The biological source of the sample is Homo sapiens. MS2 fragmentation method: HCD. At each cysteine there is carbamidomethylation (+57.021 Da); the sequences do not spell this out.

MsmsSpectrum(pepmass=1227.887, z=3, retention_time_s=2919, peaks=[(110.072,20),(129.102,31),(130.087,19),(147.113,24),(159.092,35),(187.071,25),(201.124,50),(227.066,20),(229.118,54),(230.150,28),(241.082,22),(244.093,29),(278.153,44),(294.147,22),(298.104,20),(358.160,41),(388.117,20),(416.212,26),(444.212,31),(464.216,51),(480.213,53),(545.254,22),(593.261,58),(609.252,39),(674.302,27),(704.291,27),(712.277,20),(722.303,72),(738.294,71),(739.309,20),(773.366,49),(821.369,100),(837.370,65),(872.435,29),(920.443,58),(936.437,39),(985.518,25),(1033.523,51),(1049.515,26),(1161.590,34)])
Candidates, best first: {"VEEMVQNHM[Oxidation]TYSLQDVGGDANWQLVVEEGEMK": 0.75, "VEEM[Oxidation]VQNHMTYSLQDVGGDANWQLVVEEGEMK": 0.15}
The site of the modification is ambiguous.
Source protein: Ceramide transfer protein (CERT1, Q9Y5P4)
Residues: 397-428
Species: Homo sapiens
Peak identities, assuming the first: [(110.072, "imm. H"), (129.102, "y1-H2O"), (130.087, "y1-NH3"), (147.113, "y1"), (159.092, "imm. W"), (187.071, "int. DA"), (201.124, "a2"), (229.118, "b2"), (244.093, "int. QD"), (278.153, "y2"), (358.160, "b3"), (444.212, "int. SLQD"), (464.216, "y4"), (593.261, "y5"), (704.291, "y6-H2O"), (722.303, "y6"), (821.369, "y7"), (920.443, "y8"), (1033.523, "y9"), (1161.590, "y10")]